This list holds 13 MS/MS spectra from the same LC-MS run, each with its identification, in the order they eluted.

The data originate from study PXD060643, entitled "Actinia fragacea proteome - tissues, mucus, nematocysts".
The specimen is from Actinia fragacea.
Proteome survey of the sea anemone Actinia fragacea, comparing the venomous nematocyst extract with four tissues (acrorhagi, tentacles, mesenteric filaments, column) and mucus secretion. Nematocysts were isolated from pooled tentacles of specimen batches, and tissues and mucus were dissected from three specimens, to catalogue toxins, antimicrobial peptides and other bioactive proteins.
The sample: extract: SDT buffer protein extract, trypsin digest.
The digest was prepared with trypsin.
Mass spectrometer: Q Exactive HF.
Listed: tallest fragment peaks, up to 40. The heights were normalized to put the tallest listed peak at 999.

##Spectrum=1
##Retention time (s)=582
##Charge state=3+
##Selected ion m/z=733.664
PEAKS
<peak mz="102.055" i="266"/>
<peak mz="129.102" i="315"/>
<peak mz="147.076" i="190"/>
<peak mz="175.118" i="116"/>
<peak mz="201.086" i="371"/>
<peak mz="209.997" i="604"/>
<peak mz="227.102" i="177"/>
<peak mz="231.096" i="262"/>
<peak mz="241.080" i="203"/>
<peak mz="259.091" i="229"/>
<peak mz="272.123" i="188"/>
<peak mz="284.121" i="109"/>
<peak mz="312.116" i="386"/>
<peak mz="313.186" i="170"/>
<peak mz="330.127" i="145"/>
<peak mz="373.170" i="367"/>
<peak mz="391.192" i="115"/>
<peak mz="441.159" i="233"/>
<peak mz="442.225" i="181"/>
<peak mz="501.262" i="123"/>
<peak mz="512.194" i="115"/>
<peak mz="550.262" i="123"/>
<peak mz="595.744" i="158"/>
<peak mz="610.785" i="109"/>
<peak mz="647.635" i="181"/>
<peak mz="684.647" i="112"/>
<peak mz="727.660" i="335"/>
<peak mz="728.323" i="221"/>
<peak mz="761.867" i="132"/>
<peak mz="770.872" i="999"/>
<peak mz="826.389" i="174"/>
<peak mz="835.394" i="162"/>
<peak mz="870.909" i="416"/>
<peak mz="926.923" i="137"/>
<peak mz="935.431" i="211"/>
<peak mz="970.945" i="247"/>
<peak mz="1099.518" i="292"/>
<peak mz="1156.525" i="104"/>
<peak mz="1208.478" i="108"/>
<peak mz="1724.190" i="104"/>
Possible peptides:
1) EEAEAEPSKEPEKEDKPEQ (0.90)
Mods: none
Calculated mass: 2197.9863 Da
Explained intensity: 76%
Explained peaks:
- a1, 102.055
- y1, 147.076
- internal EA, 201.086
- internal EP, 227.102
- a2, 231.096
- b2-H2O, 241.080
- b2, 259.091
- internal AEA, 272.123
- b3-H2O, 312.116
- internal PSK, 313.186
- b3, 330.127
- y3, 373.170
- b4-H2O, 441.159
- internal EPSK, 442.225
- y4, 501.262
- b5-H2O, 512.194
- y9++, 550.262
- y17+++, 647.635
- p-H2O+++, 727.660
- y13-H2O++, 761.867
- y13++, 770.872
- y14-H2O++, 826.389
- y14++, 835.394
- y15++, 870.909
- y16-NH3++, 926.923
- y16++, 935.431
- y17++, 970.945
- y9, 1099.518

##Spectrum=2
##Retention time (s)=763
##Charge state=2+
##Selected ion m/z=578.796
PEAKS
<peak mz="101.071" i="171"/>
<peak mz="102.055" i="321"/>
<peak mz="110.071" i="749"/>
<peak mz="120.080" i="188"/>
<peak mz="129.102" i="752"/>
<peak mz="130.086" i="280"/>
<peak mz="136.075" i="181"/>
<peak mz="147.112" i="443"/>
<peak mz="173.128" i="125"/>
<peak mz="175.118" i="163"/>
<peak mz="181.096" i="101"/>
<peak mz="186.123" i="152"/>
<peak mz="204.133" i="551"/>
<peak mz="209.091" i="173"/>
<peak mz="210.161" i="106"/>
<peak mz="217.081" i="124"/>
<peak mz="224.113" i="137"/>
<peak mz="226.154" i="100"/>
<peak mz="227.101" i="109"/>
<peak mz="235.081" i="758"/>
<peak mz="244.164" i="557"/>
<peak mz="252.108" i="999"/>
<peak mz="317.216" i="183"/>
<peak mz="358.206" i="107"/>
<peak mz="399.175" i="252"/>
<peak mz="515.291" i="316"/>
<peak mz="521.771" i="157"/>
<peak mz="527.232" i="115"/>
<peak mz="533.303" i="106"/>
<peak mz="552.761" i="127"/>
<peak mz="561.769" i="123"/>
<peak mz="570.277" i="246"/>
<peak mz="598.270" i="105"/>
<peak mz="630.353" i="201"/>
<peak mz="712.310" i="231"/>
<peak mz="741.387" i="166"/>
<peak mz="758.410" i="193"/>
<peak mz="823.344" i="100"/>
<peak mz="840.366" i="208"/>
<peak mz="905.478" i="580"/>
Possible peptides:
1) NHFQANQLGK (0.99)
Mods: none
Calculated mass: 1155.5785 Da
Explained intensity: 74%
Explained peaks:
- Q immonium, 101.071
- H immonium, 110.071
- F immonium, 120.080
- y1-H2O, 129.102
- y1-NH3, 130.086
- y1, 147.112
- y2-H2O, 186.123
- y2, 204.133
- a2, 224.113
- b2-NH3, 235.081
- b2, 252.108
- y3, 317.216
- b3, 399.175
- y9++, 521.771
- b4, 527.232
- p-NH3++, 570.277
- b5, 598.270
- y6, 630.353
- b6, 712.310
- y7-NH3, 741.387
- y7, 758.410
- b7-NH3, 823.344
- b7, 840.366
- y8, 905.478

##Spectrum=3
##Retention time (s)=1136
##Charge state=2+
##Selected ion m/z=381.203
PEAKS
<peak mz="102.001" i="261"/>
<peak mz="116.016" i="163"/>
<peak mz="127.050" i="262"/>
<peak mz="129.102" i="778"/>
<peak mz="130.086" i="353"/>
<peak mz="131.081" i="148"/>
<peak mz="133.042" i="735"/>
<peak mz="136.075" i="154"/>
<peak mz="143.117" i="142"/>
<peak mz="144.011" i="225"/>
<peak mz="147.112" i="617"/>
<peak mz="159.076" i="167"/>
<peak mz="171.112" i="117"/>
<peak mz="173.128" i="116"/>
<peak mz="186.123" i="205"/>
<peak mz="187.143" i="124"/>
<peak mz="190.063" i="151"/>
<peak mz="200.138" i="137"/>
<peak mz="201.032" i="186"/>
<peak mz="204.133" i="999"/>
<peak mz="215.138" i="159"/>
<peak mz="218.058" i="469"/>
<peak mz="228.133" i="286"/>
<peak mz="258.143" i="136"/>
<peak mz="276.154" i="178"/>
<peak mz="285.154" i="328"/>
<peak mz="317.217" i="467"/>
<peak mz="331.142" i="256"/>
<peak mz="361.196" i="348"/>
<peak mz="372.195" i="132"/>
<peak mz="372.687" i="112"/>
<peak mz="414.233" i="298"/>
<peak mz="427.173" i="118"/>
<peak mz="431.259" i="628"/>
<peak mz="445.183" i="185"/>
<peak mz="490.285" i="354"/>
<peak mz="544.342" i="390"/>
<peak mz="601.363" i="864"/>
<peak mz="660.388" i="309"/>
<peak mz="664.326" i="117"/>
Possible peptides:
1) C[Carbamidomethyl]GLNLGK (0.99)
Mods: carbamidomethylation on C1
Calculated mass: 760.3902 Da
Explained intensity: 72%
Explained peaks:
- y1-H2O, 129.102
- y1-NH3, 130.086
- a1, 133.042
- internal GL-CO, 143.117
- y1, 147.112
- internal GL, 171.112
- y2-H2O, 186.123
- a2, 190.063
- internal LN-CO, 200.138
- y2, 204.133
- b2, 218.058
- internal LN, 228.133
- internal GLN, 285.154
- y3, 317.217
- b3, 331.142
- p-H2O++, 372.195
- p-NH3++, 372.687
- y4-NH3, 414.233
- b4-H2O, 427.173
- y4, 431.259
- b4, 445.183
- y5, 544.342
- y6, 601.363

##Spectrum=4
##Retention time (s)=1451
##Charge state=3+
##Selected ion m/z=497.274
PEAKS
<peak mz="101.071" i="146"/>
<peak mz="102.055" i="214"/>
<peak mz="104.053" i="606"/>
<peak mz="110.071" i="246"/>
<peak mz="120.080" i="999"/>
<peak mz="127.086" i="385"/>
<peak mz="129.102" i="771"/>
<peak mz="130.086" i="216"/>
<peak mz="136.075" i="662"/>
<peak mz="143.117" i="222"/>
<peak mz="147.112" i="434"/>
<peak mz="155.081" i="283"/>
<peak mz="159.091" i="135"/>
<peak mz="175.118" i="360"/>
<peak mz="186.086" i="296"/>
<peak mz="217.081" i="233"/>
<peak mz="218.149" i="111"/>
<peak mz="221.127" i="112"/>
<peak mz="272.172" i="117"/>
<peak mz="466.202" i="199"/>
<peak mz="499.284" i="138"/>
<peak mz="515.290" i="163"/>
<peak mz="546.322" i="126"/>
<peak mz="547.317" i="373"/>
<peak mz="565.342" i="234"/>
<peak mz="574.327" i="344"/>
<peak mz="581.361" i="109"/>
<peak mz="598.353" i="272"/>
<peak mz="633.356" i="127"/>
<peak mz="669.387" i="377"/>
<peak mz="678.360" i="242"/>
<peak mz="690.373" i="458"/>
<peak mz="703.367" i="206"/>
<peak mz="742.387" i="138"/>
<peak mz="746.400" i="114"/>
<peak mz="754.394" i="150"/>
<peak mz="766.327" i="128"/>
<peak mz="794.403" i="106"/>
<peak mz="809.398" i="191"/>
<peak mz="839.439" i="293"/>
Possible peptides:
1) KAEIGVAMGSGTAVAK (0.99)
Mods: none
Calculated mass: 1488.7970 Da
Explained intensity: 38%
Explained peaks:
- E immonium, 102.055
- M immonium, 104.053
- y1-H2O, 129.102
- y1-NH3, 130.086
- y1, 147.112
- y2, 218.149
- b5, 499.284
- y6, 546.322
- b6, 598.353
- y7, 633.356
- b7, 669.387
- y8, 690.373
- b9-H2O, 839.439

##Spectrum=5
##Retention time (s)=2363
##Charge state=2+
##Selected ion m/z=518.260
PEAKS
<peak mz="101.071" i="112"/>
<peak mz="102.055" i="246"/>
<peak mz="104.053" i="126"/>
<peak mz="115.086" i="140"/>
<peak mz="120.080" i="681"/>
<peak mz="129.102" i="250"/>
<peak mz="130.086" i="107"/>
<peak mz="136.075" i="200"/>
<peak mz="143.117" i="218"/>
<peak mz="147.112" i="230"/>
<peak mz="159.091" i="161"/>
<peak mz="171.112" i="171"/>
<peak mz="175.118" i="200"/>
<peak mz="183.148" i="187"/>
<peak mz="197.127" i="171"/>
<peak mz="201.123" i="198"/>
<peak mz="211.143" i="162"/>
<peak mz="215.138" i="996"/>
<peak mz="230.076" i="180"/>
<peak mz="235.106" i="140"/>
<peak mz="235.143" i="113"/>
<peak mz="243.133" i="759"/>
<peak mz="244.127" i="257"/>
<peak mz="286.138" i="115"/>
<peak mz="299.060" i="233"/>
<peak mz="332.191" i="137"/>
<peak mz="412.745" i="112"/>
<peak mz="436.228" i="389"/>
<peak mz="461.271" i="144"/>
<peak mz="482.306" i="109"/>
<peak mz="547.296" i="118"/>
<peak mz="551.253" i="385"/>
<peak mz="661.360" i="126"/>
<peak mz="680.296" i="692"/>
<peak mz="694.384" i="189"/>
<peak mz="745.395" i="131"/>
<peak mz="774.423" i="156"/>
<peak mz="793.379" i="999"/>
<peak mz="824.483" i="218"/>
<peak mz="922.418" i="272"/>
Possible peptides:
1) LEIEDFNR (0.99)
Mods: none
Calculated mass: 1034.5033 Da
Explained intensity: 53%
Explained peaks:
- E immonium, 102.055
- F immonium, 120.080
- y1, 175.118
- a2, 215.138
- b2, 243.133
- y3, 436.228
- y4, 551.253
- y5, 680.296
- y6, 793.379
- y7, 922.418

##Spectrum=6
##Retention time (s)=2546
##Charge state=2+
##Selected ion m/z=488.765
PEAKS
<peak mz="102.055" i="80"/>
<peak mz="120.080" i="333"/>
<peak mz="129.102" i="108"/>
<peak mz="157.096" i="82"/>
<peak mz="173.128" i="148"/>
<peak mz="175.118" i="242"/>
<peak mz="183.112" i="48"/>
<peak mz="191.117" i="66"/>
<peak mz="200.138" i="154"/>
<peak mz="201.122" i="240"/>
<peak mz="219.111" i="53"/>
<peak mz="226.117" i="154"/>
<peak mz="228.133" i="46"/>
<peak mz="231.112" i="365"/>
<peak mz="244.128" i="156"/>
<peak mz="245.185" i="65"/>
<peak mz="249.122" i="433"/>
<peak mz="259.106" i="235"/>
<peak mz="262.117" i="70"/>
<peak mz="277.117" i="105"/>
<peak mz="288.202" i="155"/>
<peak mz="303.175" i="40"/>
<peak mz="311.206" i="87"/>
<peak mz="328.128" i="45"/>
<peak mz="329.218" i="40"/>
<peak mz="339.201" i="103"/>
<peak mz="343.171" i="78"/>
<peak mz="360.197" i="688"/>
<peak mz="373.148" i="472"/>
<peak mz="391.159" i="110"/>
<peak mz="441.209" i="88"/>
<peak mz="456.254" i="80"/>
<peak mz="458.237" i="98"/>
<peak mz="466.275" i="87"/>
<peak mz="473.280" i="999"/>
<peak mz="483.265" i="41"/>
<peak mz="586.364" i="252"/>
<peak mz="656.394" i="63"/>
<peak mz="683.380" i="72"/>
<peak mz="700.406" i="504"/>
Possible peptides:
1) EFNILGQR (0.99)
Mods: none
Calculated mass: 975.5138 Da
Explained intensity: 69%
Explained peaks:
- a1, 102.055
- F immonium, 120.080
- y1, 175.118
- internal NI-CO, 200.138
- internal NI, 228.133
- a2, 249.122
- b2-H2O, 259.106
- internal FN, 262.117
- b2, 277.117
- y2, 303.175
- y3-NH3, 343.171
- y3, 360.197
- b3-H2O, 373.148
- b3, 391.159
- y4-NH3, 456.254
- y4, 473.280
- y5, 586.364
- y6-NH3, 683.380
- y6, 700.406

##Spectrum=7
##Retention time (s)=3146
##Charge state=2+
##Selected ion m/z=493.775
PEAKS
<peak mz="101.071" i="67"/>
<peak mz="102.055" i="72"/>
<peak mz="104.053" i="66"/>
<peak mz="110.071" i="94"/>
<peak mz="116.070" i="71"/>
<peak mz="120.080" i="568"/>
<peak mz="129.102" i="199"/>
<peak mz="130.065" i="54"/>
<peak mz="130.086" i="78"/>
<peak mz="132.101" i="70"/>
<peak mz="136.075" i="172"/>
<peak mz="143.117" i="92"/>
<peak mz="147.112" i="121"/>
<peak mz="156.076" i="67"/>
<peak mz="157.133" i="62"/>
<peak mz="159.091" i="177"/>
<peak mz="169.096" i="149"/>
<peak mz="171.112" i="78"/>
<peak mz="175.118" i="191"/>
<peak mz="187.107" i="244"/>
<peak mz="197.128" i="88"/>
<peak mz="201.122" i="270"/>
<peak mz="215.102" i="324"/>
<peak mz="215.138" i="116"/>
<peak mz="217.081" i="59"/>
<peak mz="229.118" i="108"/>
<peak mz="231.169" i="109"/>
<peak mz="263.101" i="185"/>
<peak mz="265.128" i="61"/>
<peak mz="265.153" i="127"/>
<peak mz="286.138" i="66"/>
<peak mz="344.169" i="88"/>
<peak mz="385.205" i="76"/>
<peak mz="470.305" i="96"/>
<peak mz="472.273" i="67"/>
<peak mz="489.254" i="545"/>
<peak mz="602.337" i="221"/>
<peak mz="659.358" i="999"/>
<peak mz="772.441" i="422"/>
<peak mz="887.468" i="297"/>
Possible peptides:
1) VDIGLGAWR (0.99)
Mods: none
Calculated mass: 985.5345 Da
Explained intensity: 60%
Explained peaks:
- internal IG-CO, 143.117
- W immonium, 159.091
- internal IG, 171.112
- y1, 175.118
- a2, 187.107
- internal DI-CO, 201.122
- b2, 215.102
- internal DI, 229.118
- internal DIG, 286.138
- y2-NH3, 344.169
- b4, 385.205
- y4, 489.254
- y5, 602.337
- y6, 659.358
- y7, 772.441
- y8, 887.468

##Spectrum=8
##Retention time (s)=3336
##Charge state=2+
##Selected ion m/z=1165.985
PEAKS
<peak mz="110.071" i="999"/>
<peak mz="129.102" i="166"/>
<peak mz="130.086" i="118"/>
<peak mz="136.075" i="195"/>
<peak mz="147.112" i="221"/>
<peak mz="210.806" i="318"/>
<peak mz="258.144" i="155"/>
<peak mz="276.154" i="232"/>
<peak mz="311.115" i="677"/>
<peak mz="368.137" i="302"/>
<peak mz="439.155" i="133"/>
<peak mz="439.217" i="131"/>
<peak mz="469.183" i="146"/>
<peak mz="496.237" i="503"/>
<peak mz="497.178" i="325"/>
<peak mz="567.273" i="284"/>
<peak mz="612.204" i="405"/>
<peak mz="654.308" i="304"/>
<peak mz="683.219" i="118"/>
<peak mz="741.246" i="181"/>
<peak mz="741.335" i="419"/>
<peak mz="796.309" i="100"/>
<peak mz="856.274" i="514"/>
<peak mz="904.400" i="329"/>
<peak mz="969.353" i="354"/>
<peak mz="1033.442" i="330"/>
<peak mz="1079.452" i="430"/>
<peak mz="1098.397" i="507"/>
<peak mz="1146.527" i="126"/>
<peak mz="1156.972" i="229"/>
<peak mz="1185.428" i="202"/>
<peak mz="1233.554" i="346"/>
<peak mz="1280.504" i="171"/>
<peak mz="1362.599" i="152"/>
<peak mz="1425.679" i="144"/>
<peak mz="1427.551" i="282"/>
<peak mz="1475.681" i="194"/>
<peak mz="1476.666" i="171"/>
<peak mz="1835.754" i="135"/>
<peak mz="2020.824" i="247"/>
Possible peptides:
1) [Acetyl]-MHGEDEDLESLEYSSAGYEK (0.99)
Mods: acetylation on the N-terminus
Calculated mass: 2329.9533 Da
Explained intensity: 91%
Explained peaks:
- H immonium, 110.071
- y1-H2O, 129.102
- y1-NH3, 130.086
- Y immonium, 136.075
- y1, 147.112
- y2-H2O, 258.144
- y2, 276.154
- b2, 311.115
- b3, 368.137
- internal HGED, 439.155
- y3, 439.217
- a4, 469.183
- y4, 496.237
- b4, 497.178
- y5, 567.273
- b5, 612.204
- y6, 654.308
- b6, 741.246
- y7, 741.335
- b7, 856.274
- y8, 904.400
- b8, 969.353
- y9, 1033.442
- y19++, 1079.452
- b9, 1098.397
- y10, 1146.527
- p-H2O++, 1156.972
- b10, 1185.428
- y11, 1233.554
- b11-H2O, 1280.504
- y12, 1362.599
- b12, 1427.551
- y13, 1475.681
- y18, 2020.824

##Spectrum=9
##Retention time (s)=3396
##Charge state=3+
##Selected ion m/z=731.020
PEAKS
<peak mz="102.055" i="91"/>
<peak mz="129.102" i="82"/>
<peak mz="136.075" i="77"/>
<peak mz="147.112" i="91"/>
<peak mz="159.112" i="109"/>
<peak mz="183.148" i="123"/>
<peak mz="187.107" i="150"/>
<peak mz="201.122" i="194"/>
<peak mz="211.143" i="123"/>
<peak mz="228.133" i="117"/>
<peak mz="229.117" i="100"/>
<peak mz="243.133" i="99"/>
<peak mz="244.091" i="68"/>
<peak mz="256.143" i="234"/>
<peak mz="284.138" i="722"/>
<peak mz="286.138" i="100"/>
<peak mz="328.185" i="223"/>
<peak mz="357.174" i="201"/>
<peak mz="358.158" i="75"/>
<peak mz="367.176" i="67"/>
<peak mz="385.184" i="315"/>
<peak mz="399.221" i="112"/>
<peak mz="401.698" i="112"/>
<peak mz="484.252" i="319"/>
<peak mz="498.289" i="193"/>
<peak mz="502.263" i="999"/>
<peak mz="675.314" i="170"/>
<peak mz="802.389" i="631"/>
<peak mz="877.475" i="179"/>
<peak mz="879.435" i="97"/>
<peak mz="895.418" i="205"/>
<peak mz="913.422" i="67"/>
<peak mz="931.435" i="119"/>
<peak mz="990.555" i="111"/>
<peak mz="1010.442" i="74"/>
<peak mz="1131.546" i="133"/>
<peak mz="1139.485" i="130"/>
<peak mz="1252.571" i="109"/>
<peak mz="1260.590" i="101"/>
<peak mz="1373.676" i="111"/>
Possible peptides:
1) VSSC[Carbamidomethyl]GLDVLESLEPGEEKDK (0.90)
Mods: carbamidomethylation on C4
Calculated mass: 2190.0362 Da
Explained intensity: 29%
Explained peaks:
- E immonium, 102.055
- y1-H2O, 129.102
- y1, 147.112
- a2, 159.112
- b2, 187.107
- internal GLD, 286.138
- internal LDV, 328.185
- y7++, 401.698
- y7, 802.389
- y16++, 879.435
- y8-H2O, 913.422
- y8, 931.435
- y10, 1131.546
- y12, 1373.676
Likely co-fragmented peptide: LPIEDPYLEDMK (2+, m/z 731.86): b2 211.143, y7 895.418, y8 1010.442, y9 1139.485, y10 1252.571

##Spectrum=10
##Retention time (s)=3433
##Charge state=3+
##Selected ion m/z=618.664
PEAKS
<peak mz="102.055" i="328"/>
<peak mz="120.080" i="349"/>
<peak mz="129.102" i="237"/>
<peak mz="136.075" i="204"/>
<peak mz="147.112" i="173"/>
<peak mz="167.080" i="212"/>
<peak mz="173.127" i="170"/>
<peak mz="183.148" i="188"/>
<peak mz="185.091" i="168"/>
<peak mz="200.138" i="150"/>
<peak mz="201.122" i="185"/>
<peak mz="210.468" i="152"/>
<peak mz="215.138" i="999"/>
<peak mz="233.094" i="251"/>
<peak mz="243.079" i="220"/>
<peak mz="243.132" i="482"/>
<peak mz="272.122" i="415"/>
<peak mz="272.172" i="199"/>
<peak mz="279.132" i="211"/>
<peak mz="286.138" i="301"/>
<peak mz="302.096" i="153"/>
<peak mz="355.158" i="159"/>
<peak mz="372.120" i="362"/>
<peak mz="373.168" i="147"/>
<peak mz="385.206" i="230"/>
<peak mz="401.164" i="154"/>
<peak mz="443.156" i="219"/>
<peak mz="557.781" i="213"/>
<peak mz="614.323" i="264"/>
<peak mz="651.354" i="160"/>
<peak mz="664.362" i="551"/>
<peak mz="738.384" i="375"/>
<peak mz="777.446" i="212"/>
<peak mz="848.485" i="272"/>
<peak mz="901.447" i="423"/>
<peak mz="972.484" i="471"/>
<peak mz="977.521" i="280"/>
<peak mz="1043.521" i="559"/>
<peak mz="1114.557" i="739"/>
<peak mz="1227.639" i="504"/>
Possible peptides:
1) IEGDVILAAAYSHELPR (0.99)
Mods: none
Calculated mass: 1852.9683 Da
Explained intensity: 57%
Explained peaks:
- E immonium, 102.055
- Y immonium, 136.075
- a2, 215.138
- b2, 243.132
- internal GDV, 272.122
- y2, 272.172
- internal EGD, 302.096
- internal GDVI, 385.206
- internal EGDV, 401.164
- y10++, 557.781
- y11++, 614.323
- y5, 651.354
- y6, 738.384
- y7, 901.447
- y8, 972.484
- y9, 1043.521
- y10, 1114.557
- y11, 1227.639

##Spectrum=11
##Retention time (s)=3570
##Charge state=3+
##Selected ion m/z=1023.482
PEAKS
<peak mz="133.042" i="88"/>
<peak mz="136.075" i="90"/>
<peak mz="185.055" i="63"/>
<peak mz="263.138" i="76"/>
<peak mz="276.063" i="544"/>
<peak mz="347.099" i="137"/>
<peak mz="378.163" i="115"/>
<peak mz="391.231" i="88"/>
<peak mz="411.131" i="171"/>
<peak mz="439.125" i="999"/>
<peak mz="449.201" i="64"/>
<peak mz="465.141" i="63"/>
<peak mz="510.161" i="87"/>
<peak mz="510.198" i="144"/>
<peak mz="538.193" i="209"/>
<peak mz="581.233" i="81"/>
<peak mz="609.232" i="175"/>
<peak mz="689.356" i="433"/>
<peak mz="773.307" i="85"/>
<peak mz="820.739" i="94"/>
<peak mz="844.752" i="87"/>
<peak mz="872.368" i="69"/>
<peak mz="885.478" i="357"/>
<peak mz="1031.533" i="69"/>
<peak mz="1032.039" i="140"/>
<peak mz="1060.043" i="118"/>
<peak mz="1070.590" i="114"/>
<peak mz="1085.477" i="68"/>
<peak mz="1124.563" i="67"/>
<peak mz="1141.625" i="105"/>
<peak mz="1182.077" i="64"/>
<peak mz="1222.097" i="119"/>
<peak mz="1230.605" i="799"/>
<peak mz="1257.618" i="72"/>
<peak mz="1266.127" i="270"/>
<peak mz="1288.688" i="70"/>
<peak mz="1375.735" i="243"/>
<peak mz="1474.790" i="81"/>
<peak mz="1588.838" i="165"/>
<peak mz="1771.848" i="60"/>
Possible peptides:
1) C[Carbamidomethyl]DYVAPDEGPYNVNVSFAGKPVPNSPFK (0.99)
Mods: carbamidomethylation on C1
Calculated mass: 3067.4386 Da
Explained intensity: 88%
Explained peaks:
- a1, 133.042
- Y immonium, 136.075
- internal YV, 263.138
- b2, 276.063
- internal DYV, 378.163
- y3, 391.231
- a3, 411.131
- b3, 439.125
- internal DYVA, 449.201
- a4, 510.198
- b4, 538.193
- a5, 581.233
- b5, 609.232
- y6, 689.356
- y8, 885.478
- y19++, 1031.533
- y19++ isotope, 1032.039
- y20++, 1060.043
- y10, 1070.590
- y21++, 1124.563
- y11, 1141.625
- y22++, 1182.077
- y23-NH3++, 1222.097
- y23++, 1230.605
- y24-NH3++, 1257.618
- y24++, 1266.127
- y12, 1288.688
- y13, 1375.735
- y14, 1474.790
- y15, 1588.838

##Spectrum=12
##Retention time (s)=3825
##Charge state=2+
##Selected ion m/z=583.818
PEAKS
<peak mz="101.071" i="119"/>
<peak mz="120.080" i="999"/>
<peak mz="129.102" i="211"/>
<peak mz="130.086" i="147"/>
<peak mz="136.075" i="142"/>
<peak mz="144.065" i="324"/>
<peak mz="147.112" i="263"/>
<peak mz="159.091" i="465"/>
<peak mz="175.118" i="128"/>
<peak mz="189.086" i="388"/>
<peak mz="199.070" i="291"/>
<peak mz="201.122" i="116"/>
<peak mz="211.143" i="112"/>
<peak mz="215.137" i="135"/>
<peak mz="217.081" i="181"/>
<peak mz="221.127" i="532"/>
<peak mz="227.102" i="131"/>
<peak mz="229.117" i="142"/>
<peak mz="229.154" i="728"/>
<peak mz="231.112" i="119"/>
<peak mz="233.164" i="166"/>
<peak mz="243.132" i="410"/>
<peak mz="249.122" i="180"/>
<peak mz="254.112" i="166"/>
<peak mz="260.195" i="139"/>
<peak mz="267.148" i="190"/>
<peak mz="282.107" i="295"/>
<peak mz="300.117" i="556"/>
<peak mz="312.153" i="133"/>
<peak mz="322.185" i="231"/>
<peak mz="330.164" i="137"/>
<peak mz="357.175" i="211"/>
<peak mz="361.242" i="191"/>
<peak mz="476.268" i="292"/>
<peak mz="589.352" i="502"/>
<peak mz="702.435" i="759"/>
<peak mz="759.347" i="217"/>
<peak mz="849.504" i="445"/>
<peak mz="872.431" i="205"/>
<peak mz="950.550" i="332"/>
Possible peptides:
1) DTTFILDTLK (0.99)
Mods: none
Calculated mass: 1165.6231 Da
Explained intensity: 63%
Explained peaks:
- F immonium, 120.080
- y1-H2O, 129.102
- y1-NH3, 130.086
- y1, 147.112
- a2, 189.086
- b2-H2O, 199.070
- internal LD-CO, 201.122
- internal TL, 215.137
- b2, 217.081
- internal TF-CO, 221.127
- internal LD, 229.117
- internal TF-H2O, 231.112
- internal TF, 249.122
- y2, 260.195
- b3-H2O, 300.117
- internal LDT-H2O, 312.153
- internal LDT, 330.164
- y3, 361.242
- y4, 476.268
- y5, 589.352
- y6, 702.435
- y7, 849.504
- y8, 950.550

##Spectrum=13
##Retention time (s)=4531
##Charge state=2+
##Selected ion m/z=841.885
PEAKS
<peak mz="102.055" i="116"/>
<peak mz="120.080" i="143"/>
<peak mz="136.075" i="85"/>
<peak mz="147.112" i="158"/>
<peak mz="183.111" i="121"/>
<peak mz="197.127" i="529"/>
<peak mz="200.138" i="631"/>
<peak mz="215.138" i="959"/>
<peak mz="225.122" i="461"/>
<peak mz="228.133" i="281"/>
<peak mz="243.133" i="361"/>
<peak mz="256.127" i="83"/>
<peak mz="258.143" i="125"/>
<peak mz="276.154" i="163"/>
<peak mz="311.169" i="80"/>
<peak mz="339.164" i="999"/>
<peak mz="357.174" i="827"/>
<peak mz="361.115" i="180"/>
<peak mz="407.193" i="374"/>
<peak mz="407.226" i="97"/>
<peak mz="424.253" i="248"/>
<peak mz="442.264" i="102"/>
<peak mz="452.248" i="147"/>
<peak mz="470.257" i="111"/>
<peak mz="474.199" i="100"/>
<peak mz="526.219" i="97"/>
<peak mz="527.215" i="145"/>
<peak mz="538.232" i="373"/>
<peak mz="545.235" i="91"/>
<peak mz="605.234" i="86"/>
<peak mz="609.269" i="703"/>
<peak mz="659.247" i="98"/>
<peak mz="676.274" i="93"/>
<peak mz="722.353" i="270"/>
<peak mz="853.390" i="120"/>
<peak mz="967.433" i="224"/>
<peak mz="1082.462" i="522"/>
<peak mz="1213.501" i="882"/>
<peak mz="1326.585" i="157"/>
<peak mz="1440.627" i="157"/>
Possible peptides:
1) EINIMDNMIAMMEK (0.99)
Mods: none
Calculated mass: 1681.7548 Da
Explained intensity: 83%
Explained peaks:
- a1, 102.055
- y1, 147.112
- internal IN-CO, 200.138
- a2, 215.138
- b2-H2O, 225.122
- internal IN, 228.133
- b2, 243.133
- y2-H2O, 258.143
- y2, 276.154
- b3-H2O, 339.164
- b3, 357.174
- internal MDN, 361.115
- y3, 407.193
- a4, 442.264
- b4-H2O, 452.248
- b4, 470.257
- internal NIMD, 474.199
- y4, 538.232
- y5, 609.269
- y6, 722.353
- y7, 853.390
- y8, 967.433
- y9, 1082.462
- y10, 1213.501
- y11, 1326.585
- y12, 1440.627